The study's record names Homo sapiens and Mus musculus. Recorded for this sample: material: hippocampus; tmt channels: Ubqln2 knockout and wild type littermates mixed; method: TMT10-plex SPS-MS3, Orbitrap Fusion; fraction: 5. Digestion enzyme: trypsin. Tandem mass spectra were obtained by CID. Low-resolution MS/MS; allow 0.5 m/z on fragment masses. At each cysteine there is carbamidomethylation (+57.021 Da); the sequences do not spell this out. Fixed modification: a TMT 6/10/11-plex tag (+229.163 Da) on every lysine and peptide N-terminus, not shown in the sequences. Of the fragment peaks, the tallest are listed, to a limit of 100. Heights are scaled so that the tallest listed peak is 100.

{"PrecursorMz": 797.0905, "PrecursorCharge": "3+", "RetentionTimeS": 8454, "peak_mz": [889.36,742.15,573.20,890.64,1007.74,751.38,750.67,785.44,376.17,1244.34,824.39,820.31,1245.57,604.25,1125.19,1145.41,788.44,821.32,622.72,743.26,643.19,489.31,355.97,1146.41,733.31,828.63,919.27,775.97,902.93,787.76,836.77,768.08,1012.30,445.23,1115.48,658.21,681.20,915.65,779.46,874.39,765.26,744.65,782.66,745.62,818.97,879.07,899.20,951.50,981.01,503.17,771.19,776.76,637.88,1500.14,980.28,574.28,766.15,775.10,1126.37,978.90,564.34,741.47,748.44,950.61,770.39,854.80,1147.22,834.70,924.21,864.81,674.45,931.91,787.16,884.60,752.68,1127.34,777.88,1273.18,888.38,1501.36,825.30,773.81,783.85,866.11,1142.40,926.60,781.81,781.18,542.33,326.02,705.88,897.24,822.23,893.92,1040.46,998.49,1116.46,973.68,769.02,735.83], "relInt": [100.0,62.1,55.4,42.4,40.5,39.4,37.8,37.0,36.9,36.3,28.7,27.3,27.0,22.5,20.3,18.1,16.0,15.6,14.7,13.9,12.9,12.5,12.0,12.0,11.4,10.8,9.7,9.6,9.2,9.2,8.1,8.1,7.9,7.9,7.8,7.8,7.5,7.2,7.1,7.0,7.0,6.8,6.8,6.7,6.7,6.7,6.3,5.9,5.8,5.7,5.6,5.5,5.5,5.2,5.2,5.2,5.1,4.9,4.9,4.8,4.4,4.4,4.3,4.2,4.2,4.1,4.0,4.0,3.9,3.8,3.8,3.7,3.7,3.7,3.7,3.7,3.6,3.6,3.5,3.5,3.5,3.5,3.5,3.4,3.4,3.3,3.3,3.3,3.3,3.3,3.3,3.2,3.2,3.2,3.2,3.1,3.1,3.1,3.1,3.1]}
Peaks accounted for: 376.17 is y1; 489.31 is y2; 573.20 is y8²⁺; 604.25 is y3; 622.72 is b9²⁺; 637.88 is y9²⁺; 643.19 is b4; 733.31 is y4; 735.83 is b11²⁺; 742.15 is b5; 743.26 is b5+i; 751.38 is y11²⁺; 785.44 is b12²⁺; 820.31 is y5; 821.32 is y5+i; 824.39 is y12²⁺; 828.63 is b13²⁺; 889.36 is b6; 919.27 is y6; 1007.74 is b16²⁺; 1115.48 is b8; 1116.46 is b8+i; 1145.41 is y8; 1146.41 is y8+i
Possible identities:
1. NEAVVFPEEPEVSEDLK | 0.99
Modifications: only the fixed ones
Theoretical neutral mass: 2388.2466 Da
Precursor error: +1.3 ppm
Bonds covered: 11 of 16
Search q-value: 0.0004
Protein match: Calcium/calmodulin-dependent protein kinase kinase 1 (Camkk1, Q8VBY2)
Observed mass: 2388.250 Da
Order taken from the database: N1-V4, P7-E8, P10-E11